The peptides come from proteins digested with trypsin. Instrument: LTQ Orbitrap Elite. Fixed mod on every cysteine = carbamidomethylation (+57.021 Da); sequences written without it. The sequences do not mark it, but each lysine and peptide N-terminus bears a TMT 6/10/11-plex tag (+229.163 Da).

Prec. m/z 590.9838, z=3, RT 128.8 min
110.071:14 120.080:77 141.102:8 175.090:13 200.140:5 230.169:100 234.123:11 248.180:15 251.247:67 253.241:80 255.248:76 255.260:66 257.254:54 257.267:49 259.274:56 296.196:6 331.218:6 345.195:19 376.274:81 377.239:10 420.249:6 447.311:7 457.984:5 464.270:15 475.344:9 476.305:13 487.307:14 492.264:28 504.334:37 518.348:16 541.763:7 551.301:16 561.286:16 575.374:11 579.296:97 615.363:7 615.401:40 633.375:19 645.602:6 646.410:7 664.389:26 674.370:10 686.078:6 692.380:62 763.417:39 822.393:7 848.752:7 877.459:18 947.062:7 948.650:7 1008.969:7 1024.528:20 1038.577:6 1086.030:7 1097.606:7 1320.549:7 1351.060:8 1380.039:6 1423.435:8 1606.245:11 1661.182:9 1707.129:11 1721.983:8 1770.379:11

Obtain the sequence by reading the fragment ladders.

Converting the precursor at m/z 590.9838 (3+) to neutral mass gives 1769.930 Da.

With water plus a proton (19.018) as the starting point, the y ladder from the C-terminus reads:
y1 376.274: +357.256 = K(+229.16)
y2 504.334: +128.060 = Q
y3 633.375: +129.041 = E
What is left from the last y ion to MH+: 1137.56 = unidentified residues

b series (read from the N-terminus; start 1.007, a proton):
b1 345.195: +344.188 = D with the terminal +229.16
b2 492.264: +147.069 = F
b3 579.296: +87.032 = S
b4 692.380: +113.084 = L/I
b5 763.417: +71.037 = A
b6 877.459: +114.042 = N

Across the two ladders, b 877.459 to the complement of y 633.375: 261.11 = a gap that may be F + N (this step gives no order)

The steps fix DFSLAN[261.11 Da]EQK, where a mass stands for residues that they leave open. Any L could be I.

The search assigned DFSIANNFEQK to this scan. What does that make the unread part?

261.11: NF, 261.111 by calculation
The peptide's calculated mass is 1769.935 Da.

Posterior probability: 99%
Fragment matches: 120.080 immonium F | 230.169 intact tag | 345.195 b1 | 376.274 y1 | 464.270 a2 | 487.307 y2-NH3 | 492.264 b2 | 504.334 y2 | 551.301 a3 | 561.286 b3-H2O | 579.296 b3 | 615.363 y3-H2O | 633.375 y3 | 664.389 a4 | 674.370 b4-H2O | 692.380 b4 | 763.417 b5 | 877.459 b6